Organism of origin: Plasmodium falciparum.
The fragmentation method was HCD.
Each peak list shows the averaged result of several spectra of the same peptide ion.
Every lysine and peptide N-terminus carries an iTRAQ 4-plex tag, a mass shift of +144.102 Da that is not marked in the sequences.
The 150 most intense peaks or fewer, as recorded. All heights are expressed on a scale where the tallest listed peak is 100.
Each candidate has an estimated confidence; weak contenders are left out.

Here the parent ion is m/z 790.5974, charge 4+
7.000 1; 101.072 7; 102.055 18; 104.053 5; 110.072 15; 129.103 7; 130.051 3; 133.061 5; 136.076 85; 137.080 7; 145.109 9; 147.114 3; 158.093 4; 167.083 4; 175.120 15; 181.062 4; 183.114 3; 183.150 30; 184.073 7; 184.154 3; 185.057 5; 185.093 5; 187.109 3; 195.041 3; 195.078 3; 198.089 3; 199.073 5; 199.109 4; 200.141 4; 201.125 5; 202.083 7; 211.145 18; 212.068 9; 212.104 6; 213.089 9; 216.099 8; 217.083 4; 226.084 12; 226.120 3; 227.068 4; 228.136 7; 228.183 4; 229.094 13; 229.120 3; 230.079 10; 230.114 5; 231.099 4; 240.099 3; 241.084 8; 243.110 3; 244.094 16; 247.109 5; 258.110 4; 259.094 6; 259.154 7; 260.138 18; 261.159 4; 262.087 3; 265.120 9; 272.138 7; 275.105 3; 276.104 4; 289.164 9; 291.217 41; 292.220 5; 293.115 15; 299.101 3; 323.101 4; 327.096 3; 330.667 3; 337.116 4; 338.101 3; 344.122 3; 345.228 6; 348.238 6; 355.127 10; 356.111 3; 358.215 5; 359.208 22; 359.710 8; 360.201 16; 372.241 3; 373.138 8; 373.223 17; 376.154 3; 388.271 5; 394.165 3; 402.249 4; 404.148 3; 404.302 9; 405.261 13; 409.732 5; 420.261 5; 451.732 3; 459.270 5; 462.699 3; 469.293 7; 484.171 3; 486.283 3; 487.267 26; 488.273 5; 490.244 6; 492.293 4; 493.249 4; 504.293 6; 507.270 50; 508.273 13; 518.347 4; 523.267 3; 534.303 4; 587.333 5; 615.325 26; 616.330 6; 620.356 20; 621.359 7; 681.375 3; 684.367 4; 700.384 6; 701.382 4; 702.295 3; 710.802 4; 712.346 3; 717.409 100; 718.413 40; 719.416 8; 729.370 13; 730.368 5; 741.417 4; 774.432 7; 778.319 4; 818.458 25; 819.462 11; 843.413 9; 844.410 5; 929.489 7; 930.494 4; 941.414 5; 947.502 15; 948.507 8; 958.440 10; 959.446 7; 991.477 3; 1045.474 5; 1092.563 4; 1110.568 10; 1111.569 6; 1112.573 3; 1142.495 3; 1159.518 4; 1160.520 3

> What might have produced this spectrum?
DINQNNDSNNM[Oxidation]QENEEYETPIFANR
Assignment confidence: secure
Could also be: none close

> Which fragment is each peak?
175.120	y1
289.164	y2
360.201	y3
507.270	y4
620.356	y5
717.409	y6
359.208	y6 2+
818.458	y7
409.732	y7 2+
947.502	y8
1110.568	y9
260.138	b1
373.223	b2
487.267	b3
615.325	b4
729.370	b5
843.413	b6
958.440	b7
1045.474	b8
1159.518	b9
158.093	y1-NH3
272.138	y2-NH3
490.244	y4-NH3
700.384	y6-NH3
929.489	y8-H2O
1092.563	y9-H2O
712.346	b5-NH3
941.414	b7-NH3
1142.495	b9-NH3
345.228	a2
459.270	a3
587.333	a4
701.382	a5
183.150	internal PI-CO
184.073	internal SN-H2O
199.109	internal TP
200.141	internal IN-CO
202.083	internal SN
211.145	internal PI
213.089	internal ET-H2O
216.099	internal EN-CO
226.084	internal EN-H2O
228.136	internal IN
229.094	internal NN
230.079	internal ND
230.114	internal QE-CO
231.099	internal ET
240.099	internal QE-H2O
241.084	internal EE-H2O
243.110	internal NQ
244.094	internal EN
258.110	internal QE
259.094	internal EE
261.159	internal IF
262.087	internal NM[Oxidation]
265.120	internal EY-CO
275.105	internal EY-H2O
276.104	internal M[Oxidation]Q
293.115	internal EY
344.122	internal NND
355.127	internal ENE-H2O
358.215	internal PIF
373.138	internal ENE
376.154	internal YET-H2O
394.165	internal YET
101.072	Imm-Q
102.055	Imm-E
104.053	Imm-M
136.076	Imm-Y
145.109	cleaved tag
137.080	Imm-Y iso1
184.154	internal PI-CO iso1
359.710	y6 2+ iso1
488.273	b3 iso1
508.273	y4 iso1
616.330	b4 iso1
621.359	y5 iso1
718.413	y6 iso1
719.416	y6 iso2
730.368	b5 iso1
819.462	y7 iso1
844.410	b6 iso1
930.494	y8-H2O iso1
948.507	y8 iso1
959.446	b7 iso1
1111.569	y9 iso1
1112.573	y9 iso2
1160.520	b9 iso1